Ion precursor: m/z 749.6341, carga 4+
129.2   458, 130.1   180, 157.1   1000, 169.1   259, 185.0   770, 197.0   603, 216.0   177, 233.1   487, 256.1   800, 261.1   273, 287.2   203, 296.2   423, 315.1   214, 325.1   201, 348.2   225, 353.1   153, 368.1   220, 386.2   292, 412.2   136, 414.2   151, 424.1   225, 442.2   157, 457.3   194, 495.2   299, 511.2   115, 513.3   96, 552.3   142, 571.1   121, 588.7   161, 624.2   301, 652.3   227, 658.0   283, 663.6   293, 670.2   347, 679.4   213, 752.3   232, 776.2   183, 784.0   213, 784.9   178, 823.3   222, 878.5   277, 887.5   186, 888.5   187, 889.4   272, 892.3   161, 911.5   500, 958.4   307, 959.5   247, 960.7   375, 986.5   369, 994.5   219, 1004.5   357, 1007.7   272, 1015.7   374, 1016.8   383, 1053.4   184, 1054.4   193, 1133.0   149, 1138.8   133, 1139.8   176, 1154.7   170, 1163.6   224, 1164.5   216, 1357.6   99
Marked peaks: 261.1 = y2, 348.2 = y3, 624.2 = y5, 752.3 = y6, 823.3 = y7, 412.2 = y7++, 1053.4 = y9, 784.0 = y14++, 889.4 = y16++, 1016.8 = y19++, 185.0 = b2, 256.1 = b3, 442.2 = b5, 513.3 = b6, 424.1 = b5-H2O, 552.3 = b7-H2O, 157.1 = a2, 414.2 = a5, 495.2 = y4 or b6-H2O
Sequence: AIAVSAGVPVVPGTDAPISCLTEAKEFSNK and an aluminium ion in place of three protons (+23.958 Da), position not fixed by the fragments, good, 90%
Source protein: Pyruvate carboxylase (pc.L, A0A974D4L2)

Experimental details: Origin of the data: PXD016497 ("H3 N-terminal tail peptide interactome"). Sample source (organism): Xenopus laevis. Sample conditions: material: egg extract; extract: biotinylated H3.3 N-terminal tail peptide pull-down, streptavidin beads. Proteins were cut into peptides with trypsin. Run on Orbitrap Fusion, fragmented with HCD. Fragment masses are of low resolution, good to about 0.5 m/z.